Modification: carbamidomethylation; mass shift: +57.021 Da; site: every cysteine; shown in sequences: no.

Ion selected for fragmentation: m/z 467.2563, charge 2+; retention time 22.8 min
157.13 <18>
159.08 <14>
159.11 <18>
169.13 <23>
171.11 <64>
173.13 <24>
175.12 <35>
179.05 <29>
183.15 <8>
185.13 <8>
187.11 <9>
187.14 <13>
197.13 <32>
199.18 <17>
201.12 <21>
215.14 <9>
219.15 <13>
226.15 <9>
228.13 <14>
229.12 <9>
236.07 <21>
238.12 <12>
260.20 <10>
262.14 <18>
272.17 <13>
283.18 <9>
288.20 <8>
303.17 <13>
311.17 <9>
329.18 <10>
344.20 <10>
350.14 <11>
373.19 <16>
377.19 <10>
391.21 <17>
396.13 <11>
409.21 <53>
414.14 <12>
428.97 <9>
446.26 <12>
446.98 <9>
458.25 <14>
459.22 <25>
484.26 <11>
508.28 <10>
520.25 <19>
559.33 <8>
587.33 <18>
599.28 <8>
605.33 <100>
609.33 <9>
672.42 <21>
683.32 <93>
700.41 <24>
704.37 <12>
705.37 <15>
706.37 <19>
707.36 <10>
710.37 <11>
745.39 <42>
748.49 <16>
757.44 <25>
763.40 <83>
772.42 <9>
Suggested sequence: GLGTPVFDK (near certain, 99%)
PTMs: none
Calculated mass: 932.4967 Da
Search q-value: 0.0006
Measured neutral mass: 932.498 Da
Stretches of unproven order: G1-L2, D8-K9
Identified fragments:
* 171.11 = b2
* 228.13 = b3
* 262.14 = y2
* 303.17 = y5^2+
* 311.17 = b4-18
* 329.18 = b4
* 344.20 = PVF internal
* 373.19 = y7-18^2+
* 409.21 = y3
* 458.25 = p-18^2+
* 459.22 = PVFD internal
* 508.28 = y4
* 605.33 = y5
* 706.37 = y6
* 745.39 = y7-18
* 763.40 = y7

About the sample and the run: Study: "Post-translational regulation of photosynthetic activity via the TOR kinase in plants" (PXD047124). Organism of origin: Nicotiana benthamiana. Sample conditions: material: leaf; treatment: biotin labelling; time: 30 min; extract: streptavidin enrichment of biotinylated proteins. Protein digestion was performed with trypsin. For these measurements the instrument was Q Exactive and fragmentation was done by HCD.